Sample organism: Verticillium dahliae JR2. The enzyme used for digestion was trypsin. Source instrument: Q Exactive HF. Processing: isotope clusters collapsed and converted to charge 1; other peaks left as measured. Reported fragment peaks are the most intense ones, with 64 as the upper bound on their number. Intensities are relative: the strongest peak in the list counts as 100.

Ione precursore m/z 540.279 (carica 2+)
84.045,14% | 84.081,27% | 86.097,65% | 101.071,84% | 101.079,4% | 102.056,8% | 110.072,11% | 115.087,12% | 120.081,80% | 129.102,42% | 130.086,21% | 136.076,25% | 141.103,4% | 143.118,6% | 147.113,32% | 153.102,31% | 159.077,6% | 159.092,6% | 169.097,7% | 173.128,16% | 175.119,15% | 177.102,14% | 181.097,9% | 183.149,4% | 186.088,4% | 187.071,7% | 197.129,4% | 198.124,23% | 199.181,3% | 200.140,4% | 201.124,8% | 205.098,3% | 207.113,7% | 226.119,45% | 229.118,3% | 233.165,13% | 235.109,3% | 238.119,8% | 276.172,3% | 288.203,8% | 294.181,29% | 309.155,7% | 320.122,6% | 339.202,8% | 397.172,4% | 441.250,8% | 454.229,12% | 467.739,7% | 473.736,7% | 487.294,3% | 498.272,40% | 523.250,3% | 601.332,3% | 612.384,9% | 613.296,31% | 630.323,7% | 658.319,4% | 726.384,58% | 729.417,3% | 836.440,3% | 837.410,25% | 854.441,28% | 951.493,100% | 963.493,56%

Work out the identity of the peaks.
147.113 = y(1), 294.181 = y(2), 441.250 = y(3), 498.272 = y(4), 613.296 = y(5), 726.384 = y(6), 854.441 = y(7), 951.493 = y(8), 226.119 = b(2), 129.102 = y(1)-H2O, 130.086 = y(1)-NH3, 276.172 = y(2)-H2O, 837.410 = y(7)-NH3, 467.739 = y(8)-NH3++, 101.071 = a(1), 198.124 = a(2), 177.102 = GF-CO internal, 201.124 = LD-CO internal, 205.098 = GF internal, 229.118 = LD internal, 320.122 = DGF internal, 339.202 = PQL internal, 454.229 = PQLD internal, 658.319 = PQLDGF internal, 84.045 = imm Q-NH3, 84.081 = imm K-NH3, 86.097 = imm L/I, 120.081 = imm F

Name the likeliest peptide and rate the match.
[Carbamidomethyl]-APQLDGFFK - 85%